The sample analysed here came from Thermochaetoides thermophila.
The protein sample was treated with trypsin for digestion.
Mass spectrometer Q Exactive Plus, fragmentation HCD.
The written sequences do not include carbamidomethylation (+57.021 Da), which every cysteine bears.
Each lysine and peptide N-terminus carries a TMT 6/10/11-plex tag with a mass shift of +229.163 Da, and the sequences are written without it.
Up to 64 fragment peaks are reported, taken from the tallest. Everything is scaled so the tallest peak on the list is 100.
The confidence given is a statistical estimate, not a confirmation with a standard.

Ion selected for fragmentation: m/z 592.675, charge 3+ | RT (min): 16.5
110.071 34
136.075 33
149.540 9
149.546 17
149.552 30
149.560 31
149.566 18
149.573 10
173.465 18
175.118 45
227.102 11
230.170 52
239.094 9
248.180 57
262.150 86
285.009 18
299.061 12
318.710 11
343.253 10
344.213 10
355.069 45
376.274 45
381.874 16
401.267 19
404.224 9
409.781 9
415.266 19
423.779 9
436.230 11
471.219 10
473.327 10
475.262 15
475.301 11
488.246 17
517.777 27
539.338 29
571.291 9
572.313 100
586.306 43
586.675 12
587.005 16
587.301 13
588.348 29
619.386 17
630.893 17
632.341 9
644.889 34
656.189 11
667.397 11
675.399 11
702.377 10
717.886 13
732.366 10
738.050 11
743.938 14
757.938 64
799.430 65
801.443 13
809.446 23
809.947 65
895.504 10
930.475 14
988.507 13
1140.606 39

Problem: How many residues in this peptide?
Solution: The peptide is 13 residues long.

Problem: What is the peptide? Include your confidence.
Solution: LHRPIMPTLPESR (99%)

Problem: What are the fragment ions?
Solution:
Imm-H	110.07
y1	175.12
intact tag	230.17
y2	262.15
b3++	318.71
b1	343.25
b5-NH3++	415.27
b5++	423.78
y4-NH3	471.22
y4	488.25
precursor-H2O+++	586.68
precursor-NH3+++	587.01
b8++	588.35
b3-NH3	619.39
b9++	644.89
y6	702.38
b11++	757.94
y7	799.43
y8	930.48
y10	1140.61

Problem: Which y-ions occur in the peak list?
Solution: y1, y2, y4, y6, y7, y8 and y10.

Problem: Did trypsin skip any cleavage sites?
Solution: There are none.